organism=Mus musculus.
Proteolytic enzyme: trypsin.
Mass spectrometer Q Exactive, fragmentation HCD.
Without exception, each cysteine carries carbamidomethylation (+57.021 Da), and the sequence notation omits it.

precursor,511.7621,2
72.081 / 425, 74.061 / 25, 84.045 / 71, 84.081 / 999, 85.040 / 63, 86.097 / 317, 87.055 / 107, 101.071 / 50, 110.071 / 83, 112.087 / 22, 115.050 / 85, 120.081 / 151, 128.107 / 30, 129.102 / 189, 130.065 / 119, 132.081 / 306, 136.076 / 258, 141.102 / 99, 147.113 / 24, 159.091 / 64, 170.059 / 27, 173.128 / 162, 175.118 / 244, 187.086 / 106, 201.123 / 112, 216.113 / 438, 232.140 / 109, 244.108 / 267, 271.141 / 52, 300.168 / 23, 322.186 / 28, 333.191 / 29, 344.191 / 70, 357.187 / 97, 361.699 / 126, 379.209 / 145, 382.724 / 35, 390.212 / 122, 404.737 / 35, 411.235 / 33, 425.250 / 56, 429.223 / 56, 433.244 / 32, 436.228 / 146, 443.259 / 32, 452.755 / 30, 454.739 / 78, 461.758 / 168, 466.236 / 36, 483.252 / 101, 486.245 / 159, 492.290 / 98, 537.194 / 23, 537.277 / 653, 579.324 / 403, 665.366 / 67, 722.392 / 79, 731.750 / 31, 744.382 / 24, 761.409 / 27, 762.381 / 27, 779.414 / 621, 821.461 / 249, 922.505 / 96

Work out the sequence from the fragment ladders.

The precursor sits at m/z 511.7621 with charge 2+, so the neutral mass is 1021.510 Da.

The y series is read from the C-terminus and starts from water plus a proton (19.018):
y1 175.118: +156.100 = R
y2 322.186: +147.068 = F
y3 436.228: +114.042 = N
y4 537.277: +101.049 = T
y(n) 779.414: +242.137 = tentatively E + L/I, or K + N, order unknown
Whole peptide (MH+) minus the last y ion: 243.10 = tentatively D + K, or D + Q, or E + N, or G + W, order unknown

b-ion ladder, read starting at the N-terminus, from a single proton (1.007):
b2 244.108: +243.101 = tentatively D + Q, or E + N, or G + W, order unknown
b(n) 486.245: +242.137 = tentatively E + L/I, or K + N, order unknown

Putting the steps together: (243.101 Da)(242.137 Da)TNFR. This is not a full sequence.

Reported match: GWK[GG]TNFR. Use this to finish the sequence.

GW weighs 243.101, for the gap of 243.101.
K[GG] weighs 242.138, for the gap of 242.137.
Total: 1021.509 Da calculated, 1021.510 Da from the precursor.

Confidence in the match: 99%
Ions assigned: 74.061 (immonium T), 87.055 (immonium N), 112.087 (immonium R-NH3), 120.081 (immonium F), 159.091 (immonium W), 175.118 (y1), 216.113 (a2), 244.108 (b2), 322.186 (y2), 390.212 (y5(2+)), 436.228 (y3), 483.252 (y6(2+)), 486.245 (b3), 537.277 (y4), 761.409 (y5-H2O), 762.381 (y5-NH3), 779.414 (y5)